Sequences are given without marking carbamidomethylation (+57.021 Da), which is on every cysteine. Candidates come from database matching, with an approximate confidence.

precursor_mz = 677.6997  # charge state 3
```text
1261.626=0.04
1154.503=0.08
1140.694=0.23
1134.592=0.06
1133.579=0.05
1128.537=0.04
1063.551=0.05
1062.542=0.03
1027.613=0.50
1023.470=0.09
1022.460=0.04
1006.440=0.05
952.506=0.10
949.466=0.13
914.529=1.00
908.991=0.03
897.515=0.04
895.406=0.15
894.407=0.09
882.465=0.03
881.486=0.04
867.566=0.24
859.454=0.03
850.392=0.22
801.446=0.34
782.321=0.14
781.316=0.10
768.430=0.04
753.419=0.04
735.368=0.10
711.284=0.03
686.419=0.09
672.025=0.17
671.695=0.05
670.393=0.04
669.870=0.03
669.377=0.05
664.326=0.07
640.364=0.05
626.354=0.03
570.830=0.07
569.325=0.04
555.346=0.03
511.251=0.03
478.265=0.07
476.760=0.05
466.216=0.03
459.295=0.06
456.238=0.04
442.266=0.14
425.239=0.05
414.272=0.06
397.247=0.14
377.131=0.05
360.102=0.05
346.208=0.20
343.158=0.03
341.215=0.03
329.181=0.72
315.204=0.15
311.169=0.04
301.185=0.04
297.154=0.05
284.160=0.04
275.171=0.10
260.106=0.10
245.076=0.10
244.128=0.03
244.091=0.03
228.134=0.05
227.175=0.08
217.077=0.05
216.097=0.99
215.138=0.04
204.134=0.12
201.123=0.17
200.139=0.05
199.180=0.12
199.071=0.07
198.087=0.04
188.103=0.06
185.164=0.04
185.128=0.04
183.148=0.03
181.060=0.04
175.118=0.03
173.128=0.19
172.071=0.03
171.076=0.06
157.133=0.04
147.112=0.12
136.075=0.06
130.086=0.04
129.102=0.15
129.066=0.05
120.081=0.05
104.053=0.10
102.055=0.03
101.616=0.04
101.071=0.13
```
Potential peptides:
1) QSVVDKIQALVDAGEYPAK 99%
Modifications: none | Elemental formula: C90H147N23O30 | Calculated mass: 2030.0684 Da | Precursor mass error: +4.4 ppm | Share of listed intensity explained: 39% | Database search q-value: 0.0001 | Order taken from the database: Q1-S2, V3-K6, I7-Q8, G14-E15, P17-A18
Annotated peaks: a1 101.071, Imm-E 102.055, y1-H2O 129.102, y1-NH3 130.086, Imm-Y 136.075, y1 147.112, a2 188.103, b2-H2O 198.087, b2-NH3 199.071, y2-H2O 200.139, y2-NH3 201.123, b2 216.097, int DAG 244.091, b3-H2O 297.154, y3 315.204, b6++ 329.181, int VDAG 343.158, b9-NH3++ 476.760, y4 478.265, b5-H2O 511.251, y6 664.326, prec-H2O+++ 671.695, prec-NH3+++ 672.025, y7 735.368, b7-NH3 753.419, y8 850.392, y9 949.466, b9-NH3 952.506, y10 1062.542, y11 1133.579, y11 iso1 1134.592
Likely interfering peptide: TNLILDNLIAAGK/2 at m/z 678.40, with y2 204.134, y3 275.171, y4 346.208, b4 442.266, y5 459.295, b5 555.346, y7 686.419, y8 801.446, y9 914.529, y10 1027.613, y11 1140.694

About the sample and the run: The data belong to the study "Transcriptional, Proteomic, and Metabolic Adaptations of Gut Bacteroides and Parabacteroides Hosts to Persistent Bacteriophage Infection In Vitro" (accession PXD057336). Enzyme used for proteolysis: trypsin. The mass spectrometer used was Orbitrap Exploris 480, with HCD as the fragmentation method.